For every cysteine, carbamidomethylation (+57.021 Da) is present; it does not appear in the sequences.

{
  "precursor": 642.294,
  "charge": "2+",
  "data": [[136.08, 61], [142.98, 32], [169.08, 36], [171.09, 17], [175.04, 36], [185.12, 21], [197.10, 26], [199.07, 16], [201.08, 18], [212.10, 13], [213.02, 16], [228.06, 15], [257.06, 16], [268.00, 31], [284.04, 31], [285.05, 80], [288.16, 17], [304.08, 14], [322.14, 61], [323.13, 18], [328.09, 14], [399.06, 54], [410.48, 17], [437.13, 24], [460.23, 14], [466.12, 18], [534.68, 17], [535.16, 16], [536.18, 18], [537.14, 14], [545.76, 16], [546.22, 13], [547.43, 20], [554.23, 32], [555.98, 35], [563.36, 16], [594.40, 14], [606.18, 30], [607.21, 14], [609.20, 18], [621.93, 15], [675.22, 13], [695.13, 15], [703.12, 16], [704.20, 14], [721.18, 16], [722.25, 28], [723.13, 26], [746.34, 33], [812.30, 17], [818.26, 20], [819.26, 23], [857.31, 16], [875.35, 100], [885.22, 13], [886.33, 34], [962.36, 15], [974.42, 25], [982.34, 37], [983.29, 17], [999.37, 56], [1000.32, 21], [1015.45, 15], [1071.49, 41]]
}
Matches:
1) FHNYLGDDFR | 99%
Modifications: none
Calculated monoisotopic mass: 1282.5731 Da
Share of listed intensity explained: 34%
Bond coverage: 7 of 9
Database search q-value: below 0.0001
Protein match: Uncharacterized protein (Tery_1943, Q113X7)
Precursor neutral mass: 1282.573 Da
Order not shown by the fragments: F1-H2, G6-D7
Peaks accounted for: 136.08 -> imm(Y); 175.04 -> y1; 257.06 -> a2; 285.05 -> b2; 304.08 -> y2-H2O; 322.14 -> y2; 399.06 -> b3; 437.13 -> y3; 535.16 -> y4-NH3; 609.20 -> y5; 675.22 -> b5; 722.25 -> y6; 819.26 -> a7; 885.22 -> y7; 962.36 -> b8; 999.37 -> y8; 1000.32 -> y8 M+1

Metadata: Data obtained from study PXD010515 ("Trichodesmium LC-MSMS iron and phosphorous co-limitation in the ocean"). The sample material stems from Trichodesmium erythraeum IMS101. Proteolytic enzyme: trypsin. Run on Orbitrap Fusion. Low-resolution MS/MS; allow 0.5 m/z on fragment masses.